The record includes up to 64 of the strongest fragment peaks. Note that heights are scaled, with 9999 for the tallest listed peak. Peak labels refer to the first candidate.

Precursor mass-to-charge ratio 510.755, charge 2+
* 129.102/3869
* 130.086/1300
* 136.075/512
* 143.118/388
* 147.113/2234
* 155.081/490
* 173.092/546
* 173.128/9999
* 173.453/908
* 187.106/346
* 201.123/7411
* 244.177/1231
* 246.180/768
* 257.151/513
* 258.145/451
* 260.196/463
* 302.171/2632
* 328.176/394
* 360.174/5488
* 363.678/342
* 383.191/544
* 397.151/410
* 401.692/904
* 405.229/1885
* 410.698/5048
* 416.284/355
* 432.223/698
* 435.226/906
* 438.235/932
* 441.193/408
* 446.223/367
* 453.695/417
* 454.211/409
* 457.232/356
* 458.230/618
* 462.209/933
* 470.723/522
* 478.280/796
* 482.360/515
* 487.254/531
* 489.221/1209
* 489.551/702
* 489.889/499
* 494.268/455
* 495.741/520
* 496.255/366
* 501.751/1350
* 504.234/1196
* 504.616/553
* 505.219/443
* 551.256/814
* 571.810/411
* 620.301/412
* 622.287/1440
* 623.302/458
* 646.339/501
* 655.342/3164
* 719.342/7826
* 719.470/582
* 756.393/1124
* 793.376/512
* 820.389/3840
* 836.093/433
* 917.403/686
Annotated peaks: 129.102 y1-H2O, 130.086 y1-NH3, 147.113 y1, 173.128 a2, 201.123 b2, 258.145 y2-H2O, 302.171 b3, 328.176 y6-CH4SO 2+, 360.174 y6 2+, 401.692 y7-H2O 2+, 410.698 y7 2+, 458.230 y8-H2O 2+, 487.254 y4-CH4SO, 501.751 precursor-H2O 2+, 551.256 y4, 622.287 y5, 655.342 y6-CH4SO, 719.342 y6, 756.393 y7-CH4SO, 820.389 y7
Proposed peptide: SITPAQM(+15.99)EK (firm, 99%)
Modified residues: oxidation on M7; Intensity explained: 69%; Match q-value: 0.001; From protein: Alcohol dehydrogenase class IV (ABID13_000477, A0A3E2VK13); Taxon: Enterocloster citroniae

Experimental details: The sample: material: cell lysate; treatment: vehicle (DMSO); time: 4 h. The proteins underwent trypsin digestion. The mass spectrometer used for acquisition was Orbitrap Fusion.